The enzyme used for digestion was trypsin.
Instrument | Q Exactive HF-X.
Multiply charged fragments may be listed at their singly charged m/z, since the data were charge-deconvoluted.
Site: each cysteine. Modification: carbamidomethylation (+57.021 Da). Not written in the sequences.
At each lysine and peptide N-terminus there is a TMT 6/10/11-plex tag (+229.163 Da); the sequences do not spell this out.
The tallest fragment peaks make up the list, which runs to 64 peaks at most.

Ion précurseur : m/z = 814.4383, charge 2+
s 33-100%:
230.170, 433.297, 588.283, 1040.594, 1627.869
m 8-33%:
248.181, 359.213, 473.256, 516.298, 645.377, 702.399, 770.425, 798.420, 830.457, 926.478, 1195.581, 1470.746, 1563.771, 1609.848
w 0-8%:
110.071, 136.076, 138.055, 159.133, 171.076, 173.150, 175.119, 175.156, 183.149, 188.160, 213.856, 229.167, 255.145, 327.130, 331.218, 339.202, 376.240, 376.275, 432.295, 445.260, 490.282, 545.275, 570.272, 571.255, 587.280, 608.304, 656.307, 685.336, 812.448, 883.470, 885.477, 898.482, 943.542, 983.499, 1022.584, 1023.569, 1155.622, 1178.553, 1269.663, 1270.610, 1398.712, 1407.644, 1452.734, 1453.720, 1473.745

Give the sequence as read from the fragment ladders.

The precursor ion at m/z 814.4383 carries charge 2+, so its neutral mass is 1626.862 Da.

The y series goes from the C-terminus, and its starting value is water plus a proton (19.018):
y1 376.275: +357.257 = K(+229.16)
y2 433.297: +57.022 = G
y4 645.377: +212.080 = a mass that would fit D + P
y5 702.399: +57.022 = G
y6 830.457: +128.058 = Q
y7 943.542: +113.085 = L/I
y8 1040.594: +97.052 = P
y9 1155.622: +115.028 = D
y10 1269.663: +114.041 = N
From the last y ion to the whole peptide (MH+): 358.21 = E with the terminal +229.16

b series, read from the N-terminus, beginning at a proton (1.007):
b1 359.213: +358.206 = E with the terminal +229.16
b2 473.256: +114.043 = N
b3 588.283: +115.027 = D
b4 685.336: +97.053 = P
b5 798.420: +113.084 = L/I
b6 926.478: +128.058 = Q
b7 983.499: +57.021 = G
b9 1195.581: +212.082 = a mass that would fit D + P
From the final b ion to the whole peptide (MH+ minus water): 414.28 = a mass that would fit G + K(+229.16)

So far the sequence reads ENDPLQG(212.082 Da)GK, with masses in place of the unread parts. L = Leu or Ile.

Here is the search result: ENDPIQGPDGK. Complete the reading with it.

Gap 212.082 -> PD (212.080)
Whole peptide: calculated 1626.862 Da, measured 1626.862.

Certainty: 99%
What each peak is: 230.170 -> cleaved tag, 327.130 -> int NDP, 331.218 -> a1, 339.202 -> int PIQ, 359.213 -> b1, 376.275 -> y1, 433.297 -> y2, 445.260 -> a2, 473.256 -> b2, 570.272 -> b3-H2O, 571.255 -> b3-NH3, 588.283 -> b3, 608.304 -> int PIQGPD, 645.377 -> y4, 685.336 -> b4, 702.399 -> y5, 770.425 -> a5, 798.420 -> b5, 812.448 -> y6-H2O, 830.457 -> y6, 898.482 -> a6, 926.478 -> b6, 943.542 -> y7, 983.499 -> b7, 1022.584 -> y8-H2O, 1023.569 -> y8-NH3, 1040.594 -> y8, 1155.622 -> y9, 1178.553 -> b9-NH3, 1195.581 -> b9, 1269.663 -> y10, 1627.869 -> p